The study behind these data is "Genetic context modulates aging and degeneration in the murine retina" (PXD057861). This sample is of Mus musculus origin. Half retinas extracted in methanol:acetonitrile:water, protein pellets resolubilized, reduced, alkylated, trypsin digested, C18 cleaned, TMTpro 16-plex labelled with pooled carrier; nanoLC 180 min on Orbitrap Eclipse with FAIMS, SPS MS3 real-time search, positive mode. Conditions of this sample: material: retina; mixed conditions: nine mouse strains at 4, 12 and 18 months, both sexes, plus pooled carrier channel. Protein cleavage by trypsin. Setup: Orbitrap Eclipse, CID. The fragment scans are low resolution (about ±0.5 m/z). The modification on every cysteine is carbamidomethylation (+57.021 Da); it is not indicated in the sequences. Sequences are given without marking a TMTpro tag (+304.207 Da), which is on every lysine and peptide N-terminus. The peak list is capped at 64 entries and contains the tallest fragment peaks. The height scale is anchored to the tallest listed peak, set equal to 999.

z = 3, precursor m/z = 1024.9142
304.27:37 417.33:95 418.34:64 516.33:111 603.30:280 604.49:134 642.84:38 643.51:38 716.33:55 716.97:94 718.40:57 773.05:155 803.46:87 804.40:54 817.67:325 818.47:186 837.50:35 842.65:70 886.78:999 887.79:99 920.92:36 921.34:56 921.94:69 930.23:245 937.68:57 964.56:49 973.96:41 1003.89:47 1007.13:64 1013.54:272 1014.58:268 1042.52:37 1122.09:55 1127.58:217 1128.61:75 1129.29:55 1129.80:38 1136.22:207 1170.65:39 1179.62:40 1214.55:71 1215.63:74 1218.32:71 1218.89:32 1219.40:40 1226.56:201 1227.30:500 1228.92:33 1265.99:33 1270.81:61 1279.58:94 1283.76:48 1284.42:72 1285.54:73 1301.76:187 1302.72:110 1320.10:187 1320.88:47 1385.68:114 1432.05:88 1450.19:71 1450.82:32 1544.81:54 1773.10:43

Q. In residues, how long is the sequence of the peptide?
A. The peptide is 25 residues long.

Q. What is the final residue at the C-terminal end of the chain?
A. R (arginine).

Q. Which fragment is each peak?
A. 304.27 (y2 +ER), 417.33 (y3 +L), 516.33 (y4 +V), 603.30 (y5 +S), 716.33 (y6 +L), 803.46 (y7 +S), 1013.54 (y9 +PL), 1127.58 (y10 +N), 1214.55 (y11 +S), 1301.76 (y12 +S), 718.40 (b4), 817.67 (b5 +V), 1042.52 (b7 +PQ), 1432.05 (b10 +LEF), 1544.81 (b11 +L), 773.05 (b11++), 886.78 (b13++ +NL), 930.23 (b14++ +S), 1279.58 (b21++), 1385.68 (b23++ +VL), 1450.19 (b24++ +E), 1283.76 (y12-H2O), 1007.13 (y18-H2O++), 964.56 (b15-H2O++), 1320.10 (b22-H2O++ or y24-NH3++), 804.40 (y7 M+1), 818.47 (b5 M+1), 1302.72 (y12 M+1)

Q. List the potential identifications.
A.
  IVSNVPQLEFLNLSSNPLSLSVLER, probability 0.99

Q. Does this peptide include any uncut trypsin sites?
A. None present.

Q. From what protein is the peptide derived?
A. Tubulin-specific chaperone cofactor E-like protein (Tbcel, Q8C5W3), residues 95 to 119.